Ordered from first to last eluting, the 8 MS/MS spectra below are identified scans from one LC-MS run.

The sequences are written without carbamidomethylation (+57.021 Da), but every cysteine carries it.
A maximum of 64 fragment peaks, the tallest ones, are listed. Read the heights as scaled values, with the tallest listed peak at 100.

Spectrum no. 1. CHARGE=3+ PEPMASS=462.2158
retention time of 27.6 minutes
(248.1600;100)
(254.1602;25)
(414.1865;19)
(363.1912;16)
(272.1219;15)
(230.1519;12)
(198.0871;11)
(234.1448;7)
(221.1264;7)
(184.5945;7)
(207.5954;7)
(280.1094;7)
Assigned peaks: 248.1600 = y2+ +TK; 363.1912 = y3+ +D; 254.1602 = b2+ +RP; 414.1865 = b3+ +C; 207.5954 = b3++; 230.1519 = y2-H2O+; 272.1219 = int GVD
Best match: RPCFSAM(+15.99)GVDTK
Confidence: 90%

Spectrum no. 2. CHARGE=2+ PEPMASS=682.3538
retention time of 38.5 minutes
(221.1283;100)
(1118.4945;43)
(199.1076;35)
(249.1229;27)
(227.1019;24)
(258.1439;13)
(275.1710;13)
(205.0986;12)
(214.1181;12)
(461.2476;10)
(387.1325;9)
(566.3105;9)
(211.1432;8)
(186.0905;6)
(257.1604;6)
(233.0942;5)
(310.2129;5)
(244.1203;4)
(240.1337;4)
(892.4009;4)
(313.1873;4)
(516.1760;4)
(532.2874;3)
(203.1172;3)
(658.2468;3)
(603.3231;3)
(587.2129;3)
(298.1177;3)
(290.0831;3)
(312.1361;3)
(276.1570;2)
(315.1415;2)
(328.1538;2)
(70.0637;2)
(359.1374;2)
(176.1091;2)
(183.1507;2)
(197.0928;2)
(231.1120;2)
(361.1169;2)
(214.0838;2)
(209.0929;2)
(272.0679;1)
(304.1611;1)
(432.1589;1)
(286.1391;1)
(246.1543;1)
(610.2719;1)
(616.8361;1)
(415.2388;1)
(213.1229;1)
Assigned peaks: 304.1611 = y2+ +ER; 461.2476 = y7++; 566.3105 = y9++ +PL; 616.8361 = y10++ +T; 233.0942 = b2+ +MT; 312.1361 = b3-H2O+; 205.0986 = a2+; 70.0637 = P immonium
Best match: MTPLVQDFKER
Confidence: 90%

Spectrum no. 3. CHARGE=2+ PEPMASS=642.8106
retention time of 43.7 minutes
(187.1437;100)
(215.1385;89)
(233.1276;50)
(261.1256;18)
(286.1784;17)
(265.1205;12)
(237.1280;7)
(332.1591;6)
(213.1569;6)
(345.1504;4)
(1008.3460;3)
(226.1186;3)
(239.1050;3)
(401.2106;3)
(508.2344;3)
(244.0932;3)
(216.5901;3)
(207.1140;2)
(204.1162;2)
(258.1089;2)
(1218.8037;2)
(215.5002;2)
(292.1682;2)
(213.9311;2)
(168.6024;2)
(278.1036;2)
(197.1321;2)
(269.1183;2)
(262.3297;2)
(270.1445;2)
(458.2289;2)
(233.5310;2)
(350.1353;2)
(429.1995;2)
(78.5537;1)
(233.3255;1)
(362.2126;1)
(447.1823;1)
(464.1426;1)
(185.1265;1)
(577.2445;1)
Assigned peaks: 508.2344 = y4+; 215.1385 = b2+ +TI; 286.1784 = b3+ +A; 401.2106 = b4+ +D; 458.2289 = b5+ +G; 332.1591 = y6-NH3++; 197.1321 = b2-H2O+; 187.1437 = a2+; 244.0932 = int ADG
Best match: TIADGFTAM(+15.99)VDK
Confidence: 90%

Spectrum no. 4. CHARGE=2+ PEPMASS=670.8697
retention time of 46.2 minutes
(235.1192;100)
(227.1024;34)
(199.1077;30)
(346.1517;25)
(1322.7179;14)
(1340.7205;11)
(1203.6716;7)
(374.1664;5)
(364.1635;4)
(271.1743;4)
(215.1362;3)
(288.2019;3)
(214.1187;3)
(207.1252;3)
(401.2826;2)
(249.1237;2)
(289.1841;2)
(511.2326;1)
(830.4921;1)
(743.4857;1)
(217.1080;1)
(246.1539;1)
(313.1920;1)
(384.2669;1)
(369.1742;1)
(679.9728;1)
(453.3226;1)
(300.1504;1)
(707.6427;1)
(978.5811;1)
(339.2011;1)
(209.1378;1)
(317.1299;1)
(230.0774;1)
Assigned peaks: 288.2019 = y2+ +LR; 401.2826 = y3+ +I; 743.4857 = y6+ +TQL; 1203.6716 = y10+; 235.1192 = b2+ +HP; 364.1635 = b3+ +E; 511.2326 = b4+ +F; 271.1743 = y2-NH3+; 384.2669 = y3-NH3+; 217.1080 = b2-H2O+; 346.1517 = b3-H2O+; 207.1252 = a2+; 199.1077 = int PE-CO; 227.1024 = int PE
Best match: HPEFSTQLILR
Confidence: 99%

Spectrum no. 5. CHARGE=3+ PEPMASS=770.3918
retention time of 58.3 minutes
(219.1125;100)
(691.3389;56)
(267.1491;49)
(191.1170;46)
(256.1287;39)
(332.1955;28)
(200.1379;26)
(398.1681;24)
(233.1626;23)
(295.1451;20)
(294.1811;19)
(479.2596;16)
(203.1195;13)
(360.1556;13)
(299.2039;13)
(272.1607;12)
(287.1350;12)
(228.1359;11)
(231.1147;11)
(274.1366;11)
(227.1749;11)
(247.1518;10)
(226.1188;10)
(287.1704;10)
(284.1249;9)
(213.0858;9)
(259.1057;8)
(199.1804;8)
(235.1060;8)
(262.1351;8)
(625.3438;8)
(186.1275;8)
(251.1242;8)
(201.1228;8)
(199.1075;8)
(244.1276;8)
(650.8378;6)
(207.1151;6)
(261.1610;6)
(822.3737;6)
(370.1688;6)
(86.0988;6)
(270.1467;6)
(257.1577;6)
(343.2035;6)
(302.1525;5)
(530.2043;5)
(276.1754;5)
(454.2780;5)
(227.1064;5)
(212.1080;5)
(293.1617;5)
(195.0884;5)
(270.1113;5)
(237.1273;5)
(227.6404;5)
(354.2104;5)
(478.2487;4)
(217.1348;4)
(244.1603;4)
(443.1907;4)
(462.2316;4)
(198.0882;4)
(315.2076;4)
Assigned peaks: 294.1811 = y2+ +FK; 479.2596 = y4+ +GQ; 691.3389 = y6+ +PD; 822.3737 = y7+ +M; 219.1125 = b2+ +AF; 332.1955 = b3+ +I; 343.2035 = b7++; 462.2316 = y4-NH3+; 650.8378 = b13-NH3++; 191.1170 = a2+; 226.1188 = int ATA-H2O; 244.1276 = int ATA; 256.1287 = int TAT-H2O; 272.1607 = int TAV; 274.1366 = int TAT; 284.1249 = int APD; 302.1525 = int AVM; 354.2104 = int GKPA; 360.1556 = int PDF; 398.1681 = int PDGQ
Best match: AFIGKPAPDFTATAVMPDGQFK
Confidence: 90%

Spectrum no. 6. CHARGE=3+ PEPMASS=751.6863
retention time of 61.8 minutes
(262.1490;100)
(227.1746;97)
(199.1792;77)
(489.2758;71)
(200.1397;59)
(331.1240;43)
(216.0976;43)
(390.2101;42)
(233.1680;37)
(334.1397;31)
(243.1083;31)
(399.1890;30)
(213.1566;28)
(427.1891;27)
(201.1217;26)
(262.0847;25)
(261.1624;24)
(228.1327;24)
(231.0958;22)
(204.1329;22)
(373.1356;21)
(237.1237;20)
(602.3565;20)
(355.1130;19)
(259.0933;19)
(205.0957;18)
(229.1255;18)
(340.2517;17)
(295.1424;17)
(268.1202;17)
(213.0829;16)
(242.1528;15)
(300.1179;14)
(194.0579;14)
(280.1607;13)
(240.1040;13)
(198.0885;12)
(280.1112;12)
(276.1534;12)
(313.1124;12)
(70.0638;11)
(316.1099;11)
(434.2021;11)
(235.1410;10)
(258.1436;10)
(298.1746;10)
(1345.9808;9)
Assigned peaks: 262.1490 = y2+ +SR; 390.2101 = y3+ +Q; 489.2758 = y4+ +V; 602.3565 = y5+ +I; 216.0976 = b2+ +QS; 331.1240 = b3+ +D; 198.0885 = b2-H2O+; 313.1124 = b3-H2O+; 427.1891 = b4-NH3+; 243.1083 = int GAN; 334.1397 = int FGE; 373.1356 = int GEEG
Best match: QSDIETCFGEEGANLIVQSR
Confidence: 90%

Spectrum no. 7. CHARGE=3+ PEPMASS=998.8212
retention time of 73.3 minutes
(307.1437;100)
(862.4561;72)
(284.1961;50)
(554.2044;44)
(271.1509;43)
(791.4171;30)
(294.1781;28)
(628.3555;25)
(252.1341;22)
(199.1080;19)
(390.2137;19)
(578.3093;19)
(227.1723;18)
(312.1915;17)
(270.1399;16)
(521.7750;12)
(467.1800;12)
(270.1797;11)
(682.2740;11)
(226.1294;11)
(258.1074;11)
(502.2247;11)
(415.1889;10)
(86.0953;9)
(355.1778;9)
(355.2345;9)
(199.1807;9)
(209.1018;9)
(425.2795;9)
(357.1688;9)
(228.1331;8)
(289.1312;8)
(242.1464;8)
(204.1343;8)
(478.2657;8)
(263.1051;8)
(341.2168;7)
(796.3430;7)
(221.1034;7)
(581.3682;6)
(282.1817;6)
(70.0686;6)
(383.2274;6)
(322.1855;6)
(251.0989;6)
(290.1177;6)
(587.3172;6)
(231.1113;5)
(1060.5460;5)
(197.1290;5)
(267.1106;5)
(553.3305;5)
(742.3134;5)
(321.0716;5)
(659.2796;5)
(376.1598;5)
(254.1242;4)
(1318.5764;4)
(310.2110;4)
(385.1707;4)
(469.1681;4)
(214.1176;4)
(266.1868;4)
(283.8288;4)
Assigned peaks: 307.1437 = y2+ +CK; 554.2044 = y4+ +SC; 502.2247 = y8++; 271.1509 = b2+ +RN; 628.3555 = b5+ +PFL; 791.4171 = b6+ +Y; 862.4561 = b7+ +A; 1060.5460 = b9+ +PT; 587.3172 = b10++ +I; 289.1312 = y2-H2O+; 290.1177 = y2-NH3+; 254.1242 = b2-NH3+; 521.7750 = b9-H2O++; 199.1080 = int PT; 209.1018 = int HA; 228.1331 = int GVA; 258.1074 = int AAD; 267.1106 = int EH; 270.1797 = int LGV; 284.1961 = int ILG; 294.1781 = int PTI-H2O; 312.1915 = int PTI; 322.1855 = int HAL; 341.2168 = int LGVA; 383.2274 = int APTI; 581.3682 = int PTILGV; 86.0953 = L/I immonium
Best match: RNPFLYAPTILGVAADYEHALQSCCK
Confidence: 90%

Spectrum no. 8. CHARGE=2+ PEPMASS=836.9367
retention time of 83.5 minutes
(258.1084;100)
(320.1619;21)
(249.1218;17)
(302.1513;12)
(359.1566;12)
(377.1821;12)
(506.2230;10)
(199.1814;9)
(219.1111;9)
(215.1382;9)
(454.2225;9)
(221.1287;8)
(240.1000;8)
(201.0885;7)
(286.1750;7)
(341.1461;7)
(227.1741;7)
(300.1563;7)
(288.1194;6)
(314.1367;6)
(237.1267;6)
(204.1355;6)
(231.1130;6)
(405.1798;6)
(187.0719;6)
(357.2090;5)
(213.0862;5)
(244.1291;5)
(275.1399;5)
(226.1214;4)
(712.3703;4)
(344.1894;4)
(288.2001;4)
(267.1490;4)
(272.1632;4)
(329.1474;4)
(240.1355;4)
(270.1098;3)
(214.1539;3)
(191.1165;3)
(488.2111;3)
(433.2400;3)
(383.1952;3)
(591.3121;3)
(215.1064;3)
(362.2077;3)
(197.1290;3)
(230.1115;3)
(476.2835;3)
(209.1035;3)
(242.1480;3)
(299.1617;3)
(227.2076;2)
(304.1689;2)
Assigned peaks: 288.2001 = y2+ +LR; 712.3703 = y5+ +FNY; 187.0719 = b2+ +GE; 258.1084 = b3+ +A; 405.1798 = b4+ +F; 506.2230 = b5+ +T; 240.1000 = b3-H2O+; 488.2111 = b5-H2O+; 230.1115 = a3+; 377.1821 = a4+; 244.1291 = int AAT; 286.1750 = int TLA; 302.1513 = int AFT-H2O; 320.1619 = int AFT; 362.2077 = int FTL
Best match: GEAFTLAATVFNYLR
Confidence: 90%

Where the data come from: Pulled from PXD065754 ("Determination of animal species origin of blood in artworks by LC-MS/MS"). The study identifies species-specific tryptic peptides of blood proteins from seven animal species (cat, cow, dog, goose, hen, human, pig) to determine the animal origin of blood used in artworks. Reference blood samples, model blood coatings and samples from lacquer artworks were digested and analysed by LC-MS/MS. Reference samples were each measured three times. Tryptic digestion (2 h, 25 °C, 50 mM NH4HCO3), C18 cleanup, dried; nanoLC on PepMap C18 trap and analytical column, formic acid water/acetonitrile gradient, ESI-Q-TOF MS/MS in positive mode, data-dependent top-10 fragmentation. The sample: extract: tryptic peptide digest. Proteolytic enzyme: trypsin. The instrument was timsTOF HT.